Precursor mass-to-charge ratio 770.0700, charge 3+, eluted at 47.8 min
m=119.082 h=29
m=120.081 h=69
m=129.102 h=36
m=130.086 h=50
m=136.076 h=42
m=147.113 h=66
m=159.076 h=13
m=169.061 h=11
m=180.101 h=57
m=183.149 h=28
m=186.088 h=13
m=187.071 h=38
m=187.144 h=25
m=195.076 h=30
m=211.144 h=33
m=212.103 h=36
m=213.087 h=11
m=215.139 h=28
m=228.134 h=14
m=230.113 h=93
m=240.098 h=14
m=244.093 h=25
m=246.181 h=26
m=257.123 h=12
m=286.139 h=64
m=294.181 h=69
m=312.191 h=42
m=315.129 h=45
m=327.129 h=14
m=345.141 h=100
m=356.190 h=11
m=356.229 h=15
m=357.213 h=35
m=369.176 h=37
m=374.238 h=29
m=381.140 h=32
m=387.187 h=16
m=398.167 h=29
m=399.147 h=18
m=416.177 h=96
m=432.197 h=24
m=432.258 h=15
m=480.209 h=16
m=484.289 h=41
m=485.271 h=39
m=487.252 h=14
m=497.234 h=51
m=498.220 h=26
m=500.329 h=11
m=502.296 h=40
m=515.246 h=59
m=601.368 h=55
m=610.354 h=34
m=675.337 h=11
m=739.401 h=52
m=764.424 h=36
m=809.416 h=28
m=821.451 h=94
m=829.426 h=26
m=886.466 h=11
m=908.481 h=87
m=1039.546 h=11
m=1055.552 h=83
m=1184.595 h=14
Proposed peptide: TQDAVPLTLGQEFSGYVQQVK, 90%
Formula: C103H162N26O34
Calculated mass: 2307.1747 Da
Error: +5.8 ppm
Explained intensity: 82%
Cleavages seen: 14 of 20
Measured neutral mass: 2307.188 Da
Stretches of unproven order: T1-Q2, P6-Q11
Annotated peaks: 120.08 F immonium, 129.10 y1-H2O+, 130.09 y1-NH3+, 136.08 Y immonium, 147.11 y1+, 159.08 int DA-CO, 183.15 int PL-CO, 186.09 int GQ, 187.07 int DA, 187.14 int LT-CO, 211.14 int PL, 212.10 b2-H2O+, 213.09 b2-NH3+, 215.14 int LT, 228.13 int VQ, 230.11 b2+, 244.09 int QD, 246.18 y2+, 257.12 int QQ, 286.14 int DAV, 294.18 int PLT-H2O, 312.19 int PLT, 315.13 int QDA, 327.13 b3-H2O+, 345.14 b3+, 356.19 int VQQ, 356.23 y3-H2O+, 357.21 y3-NH3+, 374.24 y3+, 398.17 b4-H2O+, 399.15 b4-NH3+, 416.18 b4+, 484.29 y4-H2O+, 485.27 y4-NH3+, 487.25 a5+, 497.23 b5-H2O+, 498.22 b5-NH3+, 502.30 y4+, 515.25 b5+, 601.37 y5+, 610.35 int PLTLGQ, 764.42 y6+, 821.45 y7+, 908.48 y8+, 1055.55 y9+, 1184.60 y10+

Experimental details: Material from Homo sapiens was analysed. Note that fragmentation was by HCD.